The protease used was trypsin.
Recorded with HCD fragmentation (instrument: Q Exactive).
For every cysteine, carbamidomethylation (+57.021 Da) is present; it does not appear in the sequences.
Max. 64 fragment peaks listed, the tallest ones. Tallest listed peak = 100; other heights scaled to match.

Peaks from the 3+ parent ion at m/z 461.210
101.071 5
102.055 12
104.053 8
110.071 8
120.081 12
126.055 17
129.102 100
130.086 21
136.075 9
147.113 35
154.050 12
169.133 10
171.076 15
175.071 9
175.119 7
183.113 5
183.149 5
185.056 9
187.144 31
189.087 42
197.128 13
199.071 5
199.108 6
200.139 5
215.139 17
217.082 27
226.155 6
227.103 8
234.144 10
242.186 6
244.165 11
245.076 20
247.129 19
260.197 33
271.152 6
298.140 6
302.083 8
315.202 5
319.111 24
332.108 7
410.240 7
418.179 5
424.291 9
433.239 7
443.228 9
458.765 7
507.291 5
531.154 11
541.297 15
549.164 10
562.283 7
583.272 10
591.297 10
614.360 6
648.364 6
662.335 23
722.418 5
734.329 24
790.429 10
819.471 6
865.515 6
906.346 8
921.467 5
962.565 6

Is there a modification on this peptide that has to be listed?
None.

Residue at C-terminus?
Lysine (K).

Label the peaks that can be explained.
y1 = 147.11, y2 = 260.20, y5 = 591.30, y6 = 662.34, y7 = 790.43, y8 = 921.47, y10++ = 583.27, b2 = 217.08, b3 = 332.11, y1-H2O = 129.10, y1-NH3 = 130.09, y2-H2O = 242.19, b2-H2O = 199.07, a2 = 189.09, immonium E = 102.06, immonium M = 104.05

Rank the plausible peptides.
SEDEMKASEDLK
Estimated confidence: confident
Alternatives: -

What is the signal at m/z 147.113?
Peak at m/z 147.113, assigned y1: the last residue (K), charge 1+.

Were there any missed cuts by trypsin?
1 (after K6).

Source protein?
Myoglobin (MB, P02144), residues 52 to 63.

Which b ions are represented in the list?
b2 and b3.